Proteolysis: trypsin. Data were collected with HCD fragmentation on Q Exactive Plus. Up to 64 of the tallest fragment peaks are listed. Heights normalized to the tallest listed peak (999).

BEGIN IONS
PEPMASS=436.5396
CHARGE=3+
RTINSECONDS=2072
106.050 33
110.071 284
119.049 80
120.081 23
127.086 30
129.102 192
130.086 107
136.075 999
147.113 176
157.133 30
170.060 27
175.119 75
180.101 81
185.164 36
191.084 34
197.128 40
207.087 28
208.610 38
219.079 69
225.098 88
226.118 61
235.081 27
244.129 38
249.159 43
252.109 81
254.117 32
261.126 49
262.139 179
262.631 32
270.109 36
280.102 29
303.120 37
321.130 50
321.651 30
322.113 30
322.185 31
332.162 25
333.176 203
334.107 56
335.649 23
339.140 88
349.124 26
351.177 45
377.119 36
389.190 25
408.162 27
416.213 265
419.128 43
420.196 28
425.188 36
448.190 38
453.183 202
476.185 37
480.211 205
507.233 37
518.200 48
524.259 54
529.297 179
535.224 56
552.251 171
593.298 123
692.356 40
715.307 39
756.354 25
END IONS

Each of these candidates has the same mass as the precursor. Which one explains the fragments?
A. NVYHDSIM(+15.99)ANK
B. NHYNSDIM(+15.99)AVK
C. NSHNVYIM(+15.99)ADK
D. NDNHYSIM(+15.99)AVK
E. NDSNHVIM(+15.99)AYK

C: NSHNVYIM(+15.99)ADK. Matched b and y ions stand at 1 for A, 3 for B, 9 for C, 1 for D and 1 for E.

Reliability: 0.98
What each peak is:
y1 +K	147.11
y2 +D	262.14
y3 +A	333.18
y4 +M(+15.99)	480.21
y5 +I	593.30
y6 +Y	756.35
b3 +NSH	339.14
b4 +N	453.18
b5 +V	552.25
y1-18	129.10
y1-17	130.09
y2-18	244.13
y4-64	416.21
y5-64	529.30
y6-64	692.36
b3-18	321.13
b3-17	322.11
b5-17	535.22
a4	425.19
a5	524.26
int M(+15.99)A-28	191.08
int SH-18	207.09
int M(+15.99)A	219.08
int SH	225.10
int HN	252.11
int IM(+15.99)	261.13
int IM(+15.99)A	332.16
int M(+15.99)AD	334.11
int HNV	351.18
imm(H)	110.07
imm(Y)	136.08